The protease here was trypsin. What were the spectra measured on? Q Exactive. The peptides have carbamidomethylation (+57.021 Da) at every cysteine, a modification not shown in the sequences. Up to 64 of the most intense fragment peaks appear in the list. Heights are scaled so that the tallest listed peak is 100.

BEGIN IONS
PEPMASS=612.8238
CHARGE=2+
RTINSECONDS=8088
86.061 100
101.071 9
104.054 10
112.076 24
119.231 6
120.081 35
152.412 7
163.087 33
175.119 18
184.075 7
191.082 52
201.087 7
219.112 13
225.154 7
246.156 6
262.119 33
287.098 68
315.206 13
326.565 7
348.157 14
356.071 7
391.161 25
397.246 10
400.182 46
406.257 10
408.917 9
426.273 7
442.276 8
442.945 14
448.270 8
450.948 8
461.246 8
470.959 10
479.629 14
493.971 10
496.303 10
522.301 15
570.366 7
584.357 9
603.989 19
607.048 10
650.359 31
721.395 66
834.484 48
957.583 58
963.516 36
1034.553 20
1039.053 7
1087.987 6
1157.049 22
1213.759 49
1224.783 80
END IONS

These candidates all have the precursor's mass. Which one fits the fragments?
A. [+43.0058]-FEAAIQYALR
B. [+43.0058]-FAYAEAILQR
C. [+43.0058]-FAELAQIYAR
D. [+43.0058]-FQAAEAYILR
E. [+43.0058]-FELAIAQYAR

(C)

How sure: fairly confident, 90%
Peak identities:
imm Q 101.071
imm F 120.081
a1 163.087
y1 175.119
b1 191.082
y2 246.156
b2 262.119
b3 391.161
internal LAQI 426.273
y4 522.301
y5 650.359
y6 721.395
y7 834.484
y8 963.516
y9 1034.553